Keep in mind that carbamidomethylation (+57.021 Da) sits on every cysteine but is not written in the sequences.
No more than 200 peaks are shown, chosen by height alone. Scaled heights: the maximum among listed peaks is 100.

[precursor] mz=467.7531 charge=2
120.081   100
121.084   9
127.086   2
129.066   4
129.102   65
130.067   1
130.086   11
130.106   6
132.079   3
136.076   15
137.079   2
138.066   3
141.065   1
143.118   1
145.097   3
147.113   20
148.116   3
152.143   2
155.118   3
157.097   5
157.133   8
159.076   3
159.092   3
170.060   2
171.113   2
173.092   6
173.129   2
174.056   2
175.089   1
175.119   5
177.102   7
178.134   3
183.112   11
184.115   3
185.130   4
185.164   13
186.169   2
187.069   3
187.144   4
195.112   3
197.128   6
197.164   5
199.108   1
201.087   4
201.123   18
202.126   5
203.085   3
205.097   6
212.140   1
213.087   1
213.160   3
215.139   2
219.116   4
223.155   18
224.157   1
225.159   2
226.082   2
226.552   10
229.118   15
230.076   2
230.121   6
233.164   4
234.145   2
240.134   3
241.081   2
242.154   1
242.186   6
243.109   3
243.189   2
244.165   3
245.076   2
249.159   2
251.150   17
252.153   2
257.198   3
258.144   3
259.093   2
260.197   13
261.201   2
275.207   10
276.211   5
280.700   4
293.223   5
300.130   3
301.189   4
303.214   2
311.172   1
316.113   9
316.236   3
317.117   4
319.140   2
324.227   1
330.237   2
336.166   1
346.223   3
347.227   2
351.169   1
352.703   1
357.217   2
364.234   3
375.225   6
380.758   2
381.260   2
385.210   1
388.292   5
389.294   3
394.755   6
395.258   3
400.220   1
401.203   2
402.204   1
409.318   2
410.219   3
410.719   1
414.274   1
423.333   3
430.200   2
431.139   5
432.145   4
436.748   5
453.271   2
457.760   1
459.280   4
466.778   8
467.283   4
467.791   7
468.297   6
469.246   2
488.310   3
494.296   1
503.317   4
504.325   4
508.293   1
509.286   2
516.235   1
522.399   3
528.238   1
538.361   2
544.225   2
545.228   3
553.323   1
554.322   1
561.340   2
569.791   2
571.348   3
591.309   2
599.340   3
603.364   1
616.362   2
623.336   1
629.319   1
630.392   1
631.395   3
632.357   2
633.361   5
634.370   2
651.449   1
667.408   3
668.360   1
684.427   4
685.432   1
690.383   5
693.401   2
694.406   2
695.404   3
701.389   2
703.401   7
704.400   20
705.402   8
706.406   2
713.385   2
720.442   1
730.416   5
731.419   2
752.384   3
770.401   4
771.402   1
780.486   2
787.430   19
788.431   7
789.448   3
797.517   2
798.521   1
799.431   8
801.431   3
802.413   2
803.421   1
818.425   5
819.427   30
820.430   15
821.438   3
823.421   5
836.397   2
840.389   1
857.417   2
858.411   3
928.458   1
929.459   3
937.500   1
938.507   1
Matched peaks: 147.113: y(1) +K, 260.197: y(2) +L, 375.225: y(3) +D, 488.310: y(4) +L, 616.362: y(5) +Q, 730.416: y(6) +N, 787.430: y(7) +G, 205.097: b(2) +FG, 319.140: b(3) +N, 129.102: y(1)-H2O, 130.086: y(1)-NH3, 242.186: y(2)-H2O, 357.217: y(3)-H2O, 599.340: y(5)-NH3, 713.385: y(6)-NH3, 770.401: y(7)-NH3, 385.210: y(7)-H2O++, 177.102: a(2), 300.130: int(GNQ), 120.081: imm(F), 121.084: imm(F) 13C, 130.106: y(1)-H2O 13C, 148.116: y(1) 13C, 243.189: y(2)-H2O 13C, 261.201: y(2) 13C, 731.419: y(6) 13C, 771.402: y(7)-NH3 13C, 788.431: y(7) 13C
First choice: FGNQLDLK
P(correct): 0.99
Explained intensity: 33%
Bond coverage: 7 of 7
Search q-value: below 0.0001
Organism: Fervidobacterium pennivorans
Observed mass: 933.492 Da
Order not fixed by the main ion series: none

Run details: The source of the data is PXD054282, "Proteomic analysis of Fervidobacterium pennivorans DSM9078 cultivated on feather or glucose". Sample source (organism): Fervidobacterium pennivorans DSM 9078. Experimental condition: strain: DSM 9078; genome: CP003260. Enzyme: trypsin. The mass spectrometer was Orbitrap Exploris 480.